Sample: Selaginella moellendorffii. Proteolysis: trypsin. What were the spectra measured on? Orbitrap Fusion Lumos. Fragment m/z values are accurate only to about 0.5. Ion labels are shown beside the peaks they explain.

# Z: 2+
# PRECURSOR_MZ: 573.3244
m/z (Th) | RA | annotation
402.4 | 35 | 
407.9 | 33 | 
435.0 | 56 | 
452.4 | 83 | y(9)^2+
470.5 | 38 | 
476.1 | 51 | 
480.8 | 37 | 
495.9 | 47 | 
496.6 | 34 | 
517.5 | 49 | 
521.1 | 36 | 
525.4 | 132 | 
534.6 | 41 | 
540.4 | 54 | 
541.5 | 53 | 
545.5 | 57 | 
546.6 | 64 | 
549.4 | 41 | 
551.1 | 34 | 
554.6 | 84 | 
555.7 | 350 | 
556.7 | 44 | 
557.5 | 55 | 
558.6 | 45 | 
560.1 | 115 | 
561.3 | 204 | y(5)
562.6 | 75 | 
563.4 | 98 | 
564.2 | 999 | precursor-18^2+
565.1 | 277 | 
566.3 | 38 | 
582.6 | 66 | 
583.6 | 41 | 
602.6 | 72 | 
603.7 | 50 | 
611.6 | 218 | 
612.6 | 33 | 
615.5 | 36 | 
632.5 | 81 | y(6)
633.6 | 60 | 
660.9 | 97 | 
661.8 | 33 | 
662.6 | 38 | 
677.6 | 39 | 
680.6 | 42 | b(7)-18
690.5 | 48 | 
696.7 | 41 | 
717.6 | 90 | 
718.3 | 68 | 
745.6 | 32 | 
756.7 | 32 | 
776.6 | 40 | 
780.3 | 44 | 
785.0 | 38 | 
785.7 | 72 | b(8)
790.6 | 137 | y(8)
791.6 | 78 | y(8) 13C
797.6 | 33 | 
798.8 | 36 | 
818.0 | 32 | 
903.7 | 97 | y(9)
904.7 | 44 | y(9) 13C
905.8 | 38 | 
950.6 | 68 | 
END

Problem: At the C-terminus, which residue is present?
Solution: Lysine, symbol K.

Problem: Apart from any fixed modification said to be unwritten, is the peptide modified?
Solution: No, there is none to report.

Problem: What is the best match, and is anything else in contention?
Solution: EIIGTALSDVK - strong, 95%